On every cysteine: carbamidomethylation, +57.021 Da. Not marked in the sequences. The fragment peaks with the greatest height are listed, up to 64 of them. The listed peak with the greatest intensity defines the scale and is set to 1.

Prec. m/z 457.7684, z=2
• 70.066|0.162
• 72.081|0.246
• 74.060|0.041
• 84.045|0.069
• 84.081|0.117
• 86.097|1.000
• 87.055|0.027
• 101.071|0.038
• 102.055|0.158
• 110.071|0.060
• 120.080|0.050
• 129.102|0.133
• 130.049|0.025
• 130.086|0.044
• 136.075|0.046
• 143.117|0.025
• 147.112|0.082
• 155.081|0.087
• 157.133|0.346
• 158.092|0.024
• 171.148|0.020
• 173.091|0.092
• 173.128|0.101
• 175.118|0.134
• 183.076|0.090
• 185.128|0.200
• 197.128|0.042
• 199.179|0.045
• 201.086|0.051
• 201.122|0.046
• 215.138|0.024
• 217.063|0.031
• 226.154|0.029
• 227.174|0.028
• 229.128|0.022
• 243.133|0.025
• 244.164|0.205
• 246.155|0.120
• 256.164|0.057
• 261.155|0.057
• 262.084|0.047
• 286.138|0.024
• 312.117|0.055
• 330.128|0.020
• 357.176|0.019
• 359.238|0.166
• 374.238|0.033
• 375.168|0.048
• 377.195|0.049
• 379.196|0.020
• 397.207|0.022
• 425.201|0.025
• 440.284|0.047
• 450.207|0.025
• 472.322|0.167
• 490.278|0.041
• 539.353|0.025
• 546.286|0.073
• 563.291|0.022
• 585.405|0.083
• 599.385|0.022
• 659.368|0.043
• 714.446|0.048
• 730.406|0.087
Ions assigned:
175.118,y(1) +R
246.155,y(2) +A
359.238,y(3) +I
472.322,y(4) +L
585.405,y(5) +L
714.446,y(6) +E
201.086,b(2) +EA
330.128,b(3) +E
158.092,y(1)-17
229.128,y(2)-17
183.076,b(2)-18
312.117,b(3)-18
425.201,b(4)-18
102.055,a(1)
173.091,a(2)
157.133,internal IA-28
185.128,internal IA
199.179,internal LL-28
215.138,internal EL-28
227.174,internal LL
243.133,internal EL
84.045,imm. E-18
86.097,imm. L/I
What it could be:
#1 EAELLIAR 0.99
Calculated monoisotopic mass: 913.5233 Da
Explained intensity: 55%
Protein: T-complex protein 1 subunit beta (CCT2, A0A671W8P1)
Location: 112-119
Protein's organism: Sparus aurata
Order not shown by the fragments: E1-A2

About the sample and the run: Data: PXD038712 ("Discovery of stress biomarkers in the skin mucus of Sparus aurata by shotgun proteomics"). The sample comes from Sparus aurata. Conditions of this sample: material: skin mucus; treatment: hypoxia. The proteins had been digested by trypsin. Note that the instrument was Q Exactive.